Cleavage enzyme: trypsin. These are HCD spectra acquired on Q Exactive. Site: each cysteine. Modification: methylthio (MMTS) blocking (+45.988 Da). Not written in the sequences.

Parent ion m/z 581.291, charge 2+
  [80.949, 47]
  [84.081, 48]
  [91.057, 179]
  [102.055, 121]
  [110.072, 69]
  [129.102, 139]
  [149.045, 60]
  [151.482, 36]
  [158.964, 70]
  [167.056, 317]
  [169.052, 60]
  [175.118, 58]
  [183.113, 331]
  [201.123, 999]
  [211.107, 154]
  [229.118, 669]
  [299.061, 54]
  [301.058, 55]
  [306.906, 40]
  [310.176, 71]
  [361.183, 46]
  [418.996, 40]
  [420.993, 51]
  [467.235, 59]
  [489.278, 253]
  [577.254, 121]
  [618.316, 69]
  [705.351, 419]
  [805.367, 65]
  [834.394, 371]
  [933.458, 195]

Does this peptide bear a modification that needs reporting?
Nope.

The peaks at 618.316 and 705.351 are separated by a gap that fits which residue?
Gap of 87.035 observed, consistent with residue mass 87.032 for serine (S).

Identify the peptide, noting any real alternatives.
EVVESEGERK
Certainty: very strong

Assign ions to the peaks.
84.081 [K-NH3 immonium], 102.055 [a1], 129.102 [y1-H2O], 201.123 [a2], 211.107 [b2-H2O], 229.118 [b2], 310.176 [b3-H2O], 467.235 [y8²⁺], 489.278 [y4], 618.316 [y5], 705.351 [y6], 834.394 [y7], 933.458 [y8]

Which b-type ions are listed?
b2.

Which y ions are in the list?
y4, y5, y6, y7 and y8.